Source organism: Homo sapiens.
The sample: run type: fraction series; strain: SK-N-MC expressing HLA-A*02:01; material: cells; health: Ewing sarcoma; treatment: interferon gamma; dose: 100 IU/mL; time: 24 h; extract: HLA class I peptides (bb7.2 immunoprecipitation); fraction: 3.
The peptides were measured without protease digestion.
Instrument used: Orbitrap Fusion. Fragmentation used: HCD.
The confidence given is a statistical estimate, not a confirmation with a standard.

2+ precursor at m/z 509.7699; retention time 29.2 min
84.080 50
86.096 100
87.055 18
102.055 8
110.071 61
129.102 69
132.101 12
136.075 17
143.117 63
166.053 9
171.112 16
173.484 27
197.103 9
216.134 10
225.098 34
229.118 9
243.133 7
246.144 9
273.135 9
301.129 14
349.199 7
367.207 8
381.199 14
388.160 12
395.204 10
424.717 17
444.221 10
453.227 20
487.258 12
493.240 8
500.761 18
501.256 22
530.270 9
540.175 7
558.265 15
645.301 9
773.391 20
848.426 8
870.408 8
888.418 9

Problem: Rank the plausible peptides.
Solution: GLSHYSKNL (prob. 0.99)

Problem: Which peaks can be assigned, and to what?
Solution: 84.080: K-NH3 immonium | 86.096: L/I immonium | 87.055: N immonium | 110.071: H immonium | 132.101: y1 | 136.075: Y immonium | 143.117: a2 | 171.112: b2 | 197.103: int SH-CO | 216.134: int SK | 225.098: int SH | 229.118: y2-NH3 | 246.144: y2 | 273.135: int HY-CO | 301.129: int HY | 367.207: a4 | 381.199: y6²⁺ | 388.160: int SHY | 395.204: b4 | 424.717: y7²⁺ | 444.221: b8²⁺ | 493.240: int YSKN | 500.761: precursor-H2O²⁺ | 501.256: precursor-NH3²⁺ | 530.270: a5 | 558.265: b5 | 645.301: b6 | 773.391: b7 | 848.426: y7 | 870.408: b8-NH3